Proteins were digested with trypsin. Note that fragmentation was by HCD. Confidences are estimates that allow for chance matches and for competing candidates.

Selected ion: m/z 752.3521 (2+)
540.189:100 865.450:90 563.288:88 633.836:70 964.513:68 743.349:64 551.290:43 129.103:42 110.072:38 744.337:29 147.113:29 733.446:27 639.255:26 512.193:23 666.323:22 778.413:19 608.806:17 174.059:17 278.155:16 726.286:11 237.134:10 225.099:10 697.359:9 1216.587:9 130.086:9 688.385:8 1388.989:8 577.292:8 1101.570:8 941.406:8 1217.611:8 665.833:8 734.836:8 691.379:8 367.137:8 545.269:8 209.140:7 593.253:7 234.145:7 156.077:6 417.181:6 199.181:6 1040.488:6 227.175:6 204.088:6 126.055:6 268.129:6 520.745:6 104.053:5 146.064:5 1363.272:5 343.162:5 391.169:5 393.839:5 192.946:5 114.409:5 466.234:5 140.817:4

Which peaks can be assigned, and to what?
147.113 → y_1
278.155 → y_2
466.234 → y_4
563.288 → y_5
691.379 → y_6
778.413 → y_7
865.450 → y_8
964.513 → y_9
1101.570 → y_10
551.290 → y_10²⁺
540.189 → b_4
639.255 → b_5
726.286 → b_6
129.103 → y_1-H2O
130.086 → y_1-NH3
545.269 → y_5-H2O
743.349 → precursor-H2O²⁺
209.140 → internal-HV-CO
237.134 → internal-HV
417.181 → internal-PSTM
104.053 → imm M
110.072 → imm H

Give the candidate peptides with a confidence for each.
[+43.0058]-MNNHVSSKPSTMK
Est. probability: 90%
Alternatives: nothing close

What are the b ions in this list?
b4, b5 and b6.

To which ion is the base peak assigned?
Ion: b_4. m/z: 540.189. Corresponds to the first 4 residues (MNNH), charge 1+.

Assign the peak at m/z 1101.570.
m/z: 1101.570 | Ion: y_10 | Description: the last 10 residues (HVSSKPSTMK), charge 1+

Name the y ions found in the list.
y1, y2, y4, y5, y6, y7, y8, y9 and y10.